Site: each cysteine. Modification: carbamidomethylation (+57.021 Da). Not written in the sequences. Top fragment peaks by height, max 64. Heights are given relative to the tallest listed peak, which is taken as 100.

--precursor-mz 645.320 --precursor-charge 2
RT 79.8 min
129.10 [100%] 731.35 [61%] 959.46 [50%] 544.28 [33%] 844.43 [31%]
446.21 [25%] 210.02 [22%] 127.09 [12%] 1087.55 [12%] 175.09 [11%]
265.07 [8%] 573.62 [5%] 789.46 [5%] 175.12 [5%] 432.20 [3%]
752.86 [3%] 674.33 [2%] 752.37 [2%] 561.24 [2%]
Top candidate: AMKDIGLECPR [0.99]
Mods: only the fixed ones; Calculated mass: 1288.6268 Da; Intensity explained: 60%; Backbone bonds with an ion: 8 of 10; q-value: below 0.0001; Taxon: Pseudomonas putida; Neutral mass: 1288.625 Da; Residues whose order the peaks leave open: A1-M2, C9-P10
Marked peaks:
- 731.35: y(6)
- 959.46: y(8)
- 544.28: y(9)++
- 844.43: y(7)
- 446.21: b(4)
- 1087.55: y(9)
- 175.09: a(2)
- 175.12: y(1)
- 432.20: y(3)
- 674.33: y(5)
- 561.24: y(4)

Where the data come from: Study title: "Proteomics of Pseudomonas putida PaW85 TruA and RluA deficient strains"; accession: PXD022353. Sample species: Pseudomonas putida KT2440. Peptides were generated by digestion with trypsin. Data acquired on LTQ Orbitrap XL.